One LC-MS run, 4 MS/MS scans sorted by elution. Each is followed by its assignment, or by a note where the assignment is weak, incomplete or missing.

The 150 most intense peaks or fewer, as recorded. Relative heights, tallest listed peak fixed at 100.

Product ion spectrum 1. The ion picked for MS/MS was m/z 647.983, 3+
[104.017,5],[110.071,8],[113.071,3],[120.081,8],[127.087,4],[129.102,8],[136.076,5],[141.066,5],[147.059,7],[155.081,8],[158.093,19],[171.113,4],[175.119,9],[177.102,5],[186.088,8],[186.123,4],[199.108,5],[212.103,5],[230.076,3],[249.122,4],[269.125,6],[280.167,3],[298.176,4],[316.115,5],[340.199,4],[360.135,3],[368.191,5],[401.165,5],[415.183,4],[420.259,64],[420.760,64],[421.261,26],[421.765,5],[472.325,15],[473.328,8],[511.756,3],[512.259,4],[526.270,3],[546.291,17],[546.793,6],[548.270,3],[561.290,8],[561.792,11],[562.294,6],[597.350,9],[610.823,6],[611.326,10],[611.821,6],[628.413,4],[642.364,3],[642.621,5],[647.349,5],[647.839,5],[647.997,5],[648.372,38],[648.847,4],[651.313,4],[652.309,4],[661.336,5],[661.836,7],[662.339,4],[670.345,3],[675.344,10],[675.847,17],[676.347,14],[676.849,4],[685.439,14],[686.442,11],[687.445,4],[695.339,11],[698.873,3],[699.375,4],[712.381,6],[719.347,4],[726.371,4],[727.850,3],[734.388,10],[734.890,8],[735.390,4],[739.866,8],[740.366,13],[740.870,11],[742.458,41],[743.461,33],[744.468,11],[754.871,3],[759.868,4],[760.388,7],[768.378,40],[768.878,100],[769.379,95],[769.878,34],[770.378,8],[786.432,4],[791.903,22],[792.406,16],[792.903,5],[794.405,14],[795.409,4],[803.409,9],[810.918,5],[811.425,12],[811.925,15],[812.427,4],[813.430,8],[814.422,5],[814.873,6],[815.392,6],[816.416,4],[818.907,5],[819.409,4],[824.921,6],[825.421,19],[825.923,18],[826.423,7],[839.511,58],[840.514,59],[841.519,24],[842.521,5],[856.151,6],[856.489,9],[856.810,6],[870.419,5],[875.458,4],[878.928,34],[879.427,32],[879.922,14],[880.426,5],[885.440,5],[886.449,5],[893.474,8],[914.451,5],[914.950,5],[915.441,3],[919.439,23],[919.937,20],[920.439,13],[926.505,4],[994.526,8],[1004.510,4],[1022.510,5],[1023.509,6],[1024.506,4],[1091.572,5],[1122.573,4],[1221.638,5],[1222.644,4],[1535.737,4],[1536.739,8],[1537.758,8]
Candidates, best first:
- NAC[Propionamide]DAARQDLTDFFRK | likely, 75%
Annotated peaks: 120.081 imm F, 129.102 y1-H2O+, 158.093 a2+, 186.088 b2+, 360.135 b3+, 512.259 y8-H2O++, 597.350 y4+, 698.873 y11++, 699.375 y11++ isotope, 712.381 y5+, 734.388 y12++, 734.890 y12++ isotope, 735.390 y12++ 2nd isotope, 791.903 y13++, 792.406 y13++ isotope, 792.903 y13++ 2nd isotope, 813.430 y6+, 870.419 y14-NH3++, 878.928 y14++, 879.427 y14++ isotope, 879.922 y14++ 2nd isotope, 880.426 y14++ 3rd isotope, 914.451 y15++, 914.950 y15++ isotope, 926.505 y7+

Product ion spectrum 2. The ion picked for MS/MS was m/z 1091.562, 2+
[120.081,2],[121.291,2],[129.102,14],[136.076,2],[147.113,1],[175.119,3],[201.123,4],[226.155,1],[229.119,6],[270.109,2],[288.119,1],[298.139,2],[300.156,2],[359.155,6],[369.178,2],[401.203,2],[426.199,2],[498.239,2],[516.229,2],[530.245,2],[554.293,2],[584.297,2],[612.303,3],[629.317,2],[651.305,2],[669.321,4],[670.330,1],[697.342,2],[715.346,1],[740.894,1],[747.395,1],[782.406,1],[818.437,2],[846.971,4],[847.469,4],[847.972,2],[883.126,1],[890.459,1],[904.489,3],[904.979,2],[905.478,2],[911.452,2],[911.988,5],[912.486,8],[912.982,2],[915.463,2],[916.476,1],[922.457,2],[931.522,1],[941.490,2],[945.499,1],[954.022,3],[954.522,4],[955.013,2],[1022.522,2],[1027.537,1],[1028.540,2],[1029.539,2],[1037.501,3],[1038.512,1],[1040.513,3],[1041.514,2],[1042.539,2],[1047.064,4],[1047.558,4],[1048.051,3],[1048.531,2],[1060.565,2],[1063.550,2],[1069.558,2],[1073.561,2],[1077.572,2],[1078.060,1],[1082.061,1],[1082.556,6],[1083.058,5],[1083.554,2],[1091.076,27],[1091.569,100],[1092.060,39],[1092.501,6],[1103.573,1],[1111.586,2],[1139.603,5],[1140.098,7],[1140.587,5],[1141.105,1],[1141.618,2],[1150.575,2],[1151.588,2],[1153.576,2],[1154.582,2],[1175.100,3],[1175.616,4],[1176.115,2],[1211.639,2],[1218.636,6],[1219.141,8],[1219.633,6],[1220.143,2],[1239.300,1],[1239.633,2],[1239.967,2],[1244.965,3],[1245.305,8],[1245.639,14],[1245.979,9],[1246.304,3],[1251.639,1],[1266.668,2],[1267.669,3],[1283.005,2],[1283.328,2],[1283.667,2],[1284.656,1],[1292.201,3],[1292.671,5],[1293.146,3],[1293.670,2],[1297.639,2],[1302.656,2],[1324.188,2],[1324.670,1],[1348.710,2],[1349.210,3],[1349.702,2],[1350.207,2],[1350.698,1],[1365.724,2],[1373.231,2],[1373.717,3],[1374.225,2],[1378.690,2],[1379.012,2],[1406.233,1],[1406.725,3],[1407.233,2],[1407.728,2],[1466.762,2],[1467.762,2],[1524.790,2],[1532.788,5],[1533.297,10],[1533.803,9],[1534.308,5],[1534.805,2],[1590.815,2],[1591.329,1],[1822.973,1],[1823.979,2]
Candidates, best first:
- KDDPKMTVLLEEAVNSYTK picked at isotope +1 | confident, 99%
Formula: C95H157N23O33S | Bonds covered: 11 of 18 | From protein: Tetratricopeptide TPR_2 repeat protein (Amuc_0544, B2UP12) | Order not shown by the fragments: K1-D3, P4-K5, A13-V14, N15-T18
Annotated peaks: 129.102 y1-H2O+, 136.076 imm Y, 147.113 y1+, 359.155 b3+, 584.297 b5+, 612.303 y5+, 697.342 b6-H2O+, 715.346 b6+, 782.406 y7+, 911.452 y8+, 911.988 y16++, 912.486 y16++ isotope, 912.982 y16++ 2nd isotope, 915.463 b8+, 1028.540 b9+, 1029.539 b9+ isotope, 1040.513 y9+, 1041.514 y9+ isotope, 1082.061 precursor-H2O++, 1082.556 precursor-NH3++, 1083.058 precursor-NH3++ isotope, 1083.554 precursor-NH3++ 2nd isotope, 1153.576 y10+, 1154.582 y10+ isotope, 1266.668 y11+, 1267.669 y11+ isotope, 1348.710 y12-NH3+, 1349.702 y12-NH3+ isotope, 1350.698 y12-NH3+ 2nd isotope, 1365.724 y12+, 1466.762 y13+, 1467.762 y13+ isotope, 1822.973 y16+, 1823.979 y16+ isotope

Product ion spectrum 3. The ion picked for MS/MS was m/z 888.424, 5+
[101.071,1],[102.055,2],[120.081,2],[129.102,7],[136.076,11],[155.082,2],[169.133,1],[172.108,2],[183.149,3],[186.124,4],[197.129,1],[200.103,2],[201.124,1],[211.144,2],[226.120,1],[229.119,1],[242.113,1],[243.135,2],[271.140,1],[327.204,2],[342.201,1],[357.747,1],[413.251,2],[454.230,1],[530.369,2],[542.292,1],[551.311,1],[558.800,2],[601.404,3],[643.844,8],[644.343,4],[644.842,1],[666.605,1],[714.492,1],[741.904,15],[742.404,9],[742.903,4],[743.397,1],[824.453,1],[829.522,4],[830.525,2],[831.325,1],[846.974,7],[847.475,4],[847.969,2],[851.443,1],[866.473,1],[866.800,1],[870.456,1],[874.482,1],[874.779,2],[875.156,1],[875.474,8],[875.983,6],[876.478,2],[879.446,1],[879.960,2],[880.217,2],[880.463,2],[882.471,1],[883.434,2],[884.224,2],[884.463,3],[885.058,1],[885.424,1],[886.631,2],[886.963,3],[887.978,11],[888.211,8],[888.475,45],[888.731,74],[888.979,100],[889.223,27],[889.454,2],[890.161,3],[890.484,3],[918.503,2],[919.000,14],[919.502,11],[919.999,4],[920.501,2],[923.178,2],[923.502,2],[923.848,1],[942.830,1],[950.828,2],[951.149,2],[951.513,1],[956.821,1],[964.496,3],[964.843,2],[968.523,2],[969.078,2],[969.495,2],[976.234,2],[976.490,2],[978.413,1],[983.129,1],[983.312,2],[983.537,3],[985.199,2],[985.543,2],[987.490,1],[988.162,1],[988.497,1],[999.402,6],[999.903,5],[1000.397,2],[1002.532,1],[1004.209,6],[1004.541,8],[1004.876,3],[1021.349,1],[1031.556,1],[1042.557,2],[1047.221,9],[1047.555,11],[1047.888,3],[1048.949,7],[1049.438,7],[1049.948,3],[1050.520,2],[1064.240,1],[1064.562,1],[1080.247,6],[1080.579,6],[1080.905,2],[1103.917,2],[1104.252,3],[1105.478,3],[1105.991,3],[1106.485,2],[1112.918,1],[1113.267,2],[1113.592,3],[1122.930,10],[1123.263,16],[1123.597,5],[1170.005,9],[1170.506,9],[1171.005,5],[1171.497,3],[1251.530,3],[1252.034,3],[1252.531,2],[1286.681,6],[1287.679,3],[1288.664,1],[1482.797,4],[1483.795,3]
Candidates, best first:
- SENHYAEFSECSMKPQEVLEYVSGPIPVPEEGEVLVRMK picked at isotope +1 | probable, 90%
Formula: C195H302N48O64S3 | Bonds covered: 11 of 38 | From protein: enoyl-[acyl-carrier-protein] reductase (Amuc_1190, B2URD0) | Order not shown by the fragments: S1-E7, F8-E17, P25-I26, P27-V28, P29-K39
Annotated peaks: 101.071 imm Q, 102.055 imm E, 120.081 imm F, 129.102 y1-H2O+, 136.076 imm Y, 242.113 internal SGP, 342.201 internal EVL, 454.230 internal PQEV, 643.844 y11++, 644.343 y11++ isotope, 644.842 y11++ 2nd isotope, 666.605 b17+++, 741.904 y13++, 742.404 y13++ isotope, 742.903 y13++ 2nd isotope, 831.325 b7+, 846.974 y15++, 847.475 y15++ isotope, 847.969 y15++ 2nd isotope, 866.473 y16-H2O++, 875.474 y16++, 875.983 y16++ isotope, 876.478 y16++ 2nd isotope, 919.000 y17++, 919.502 y17++ isotope, 919.999 y17++ 2nd isotope, 920.501 y17++ 3rd isotope, 968.523 y18++, 999.402 b17++, 999.903 b17++ isotope, 1000.397 b17++ 2nd isotope, 1042.557 y9-H2O+, 1048.949 b18++, 1105.478 b19++, 1170.005 b20++, 1170.506 b20++ isotope, 1171.005 b20++ 2nd isotope, 1171.497 b20++ 3rd isotope, 1251.530 b21++, 1252.034 b21++ isotope, 1252.531 b21++ 2nd isotope, 1286.681 y11+, 1287.679 y11+ isotope, 1482.797 y13+, 1483.795 y13+ isotope

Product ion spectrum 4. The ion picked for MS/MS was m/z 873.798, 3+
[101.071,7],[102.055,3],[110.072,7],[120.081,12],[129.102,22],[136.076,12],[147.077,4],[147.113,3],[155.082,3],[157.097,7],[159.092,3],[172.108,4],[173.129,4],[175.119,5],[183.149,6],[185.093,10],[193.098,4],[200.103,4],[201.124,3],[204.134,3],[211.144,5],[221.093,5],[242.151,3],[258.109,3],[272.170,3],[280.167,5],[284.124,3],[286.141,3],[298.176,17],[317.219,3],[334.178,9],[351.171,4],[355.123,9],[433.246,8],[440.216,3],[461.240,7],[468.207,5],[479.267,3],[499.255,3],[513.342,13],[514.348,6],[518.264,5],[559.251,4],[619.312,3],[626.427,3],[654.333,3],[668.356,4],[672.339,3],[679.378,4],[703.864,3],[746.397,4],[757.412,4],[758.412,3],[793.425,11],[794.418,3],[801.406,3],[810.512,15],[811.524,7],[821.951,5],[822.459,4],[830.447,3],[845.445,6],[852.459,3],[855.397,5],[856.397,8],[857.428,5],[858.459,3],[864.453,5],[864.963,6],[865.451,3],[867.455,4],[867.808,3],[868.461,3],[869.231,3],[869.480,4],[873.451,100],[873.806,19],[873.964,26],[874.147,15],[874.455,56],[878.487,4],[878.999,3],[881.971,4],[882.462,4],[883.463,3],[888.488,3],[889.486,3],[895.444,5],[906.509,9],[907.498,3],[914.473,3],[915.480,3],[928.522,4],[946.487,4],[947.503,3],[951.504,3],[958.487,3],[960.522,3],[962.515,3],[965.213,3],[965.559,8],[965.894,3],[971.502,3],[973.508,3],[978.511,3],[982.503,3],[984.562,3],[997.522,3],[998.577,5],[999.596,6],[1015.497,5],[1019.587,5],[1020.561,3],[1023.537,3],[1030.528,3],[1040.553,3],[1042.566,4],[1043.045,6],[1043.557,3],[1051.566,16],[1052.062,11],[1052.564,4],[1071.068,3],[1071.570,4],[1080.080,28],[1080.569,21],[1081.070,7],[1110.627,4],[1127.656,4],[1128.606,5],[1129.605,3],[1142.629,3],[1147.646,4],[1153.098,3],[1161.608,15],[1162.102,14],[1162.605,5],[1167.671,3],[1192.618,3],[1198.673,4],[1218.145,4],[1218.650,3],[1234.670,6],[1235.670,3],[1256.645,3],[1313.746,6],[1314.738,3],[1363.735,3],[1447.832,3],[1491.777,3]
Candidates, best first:
- SPLYGPLETGLQESQLLNSLKTCK | confident, 99%
Formula: C115H191N29O38S | Bonds covered: 19 of 23 | From protein: Sel1 domain protein repeat-containing protein (Amuc_1404, B2UKV4) | Order not shown by the fragments: S1-P2, P6-L7, S19-L20, T22-C23
Annotated peaks: 101.071 imm Q, 102.055 imm E, 129.102 y1-H2O+, 136.076 imm Y, 147.113 y1+, 155.082 internal GP, 157.097 a2+, 173.129 internal SL-CO, 183.149 internal PL-CO, 185.093 b2+, 193.098 internal YG-CO, 201.124 internal SL, 211.144 internal PL, 221.093 internal YG, 242.151 internal LQ, 258.109 internal QE, 280.167 b3-H2O+, 298.176 b3+, 334.178 internal LYG, 351.171 y3+, 433.246 a4+, 461.240 b4+, 479.267 y4+, 518.264 b5+, 679.378 y6+, 746.397 y13++, 793.425 y7+, 794.418 y14-NH3++, 857.428 b8+, 867.808 precursor-H2O+++, 881.971 y16++, 888.488 y8-H2O+, 889.486 y8-NH3+, 906.509 y8+, 946.487 y17++, 958.487 b9+, 1015.497 b10+, 1019.587 y9+, 1042.566 y19-H2O++, 1043.045 y19-NH3++, 1051.566 y19++, 1052.062 y19++ isotope, 1052.564 y19++ 2nd isotope, 1071.068 y20-H2O++, 1071.570 y20-H2O++ isotope, 1080.080 y20++, 1128.606 b11+, 1129.605 b11+ isotope, 1147.646 y10+, 1161.608 y21++, 1162.102 y21++ isotope, 1162.605 y21++ 2nd isotope, 1218.145 y22++, 1218.650 y22++ isotope, 1234.670 y11+, 1235.670 y11+ isotope, 1256.645 b12+, 1363.735 y12+, 1491.777 y13+

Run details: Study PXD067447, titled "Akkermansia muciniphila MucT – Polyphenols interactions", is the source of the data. The analysed material came from Akkermansia muciniphila ATCC BAA-835. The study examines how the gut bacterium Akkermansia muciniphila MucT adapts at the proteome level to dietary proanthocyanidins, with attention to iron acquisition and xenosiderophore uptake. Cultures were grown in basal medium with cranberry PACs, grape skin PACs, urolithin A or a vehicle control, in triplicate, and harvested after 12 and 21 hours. The sample: strain: MucT (ATCC BAA-835); material: cells; medium: basal medium; treatment: vehicle control; time: 12 h. Peptides were generated by digestion with trypsin. MS/MS on Orbitrap Exploris 480, fragmentation by HCD.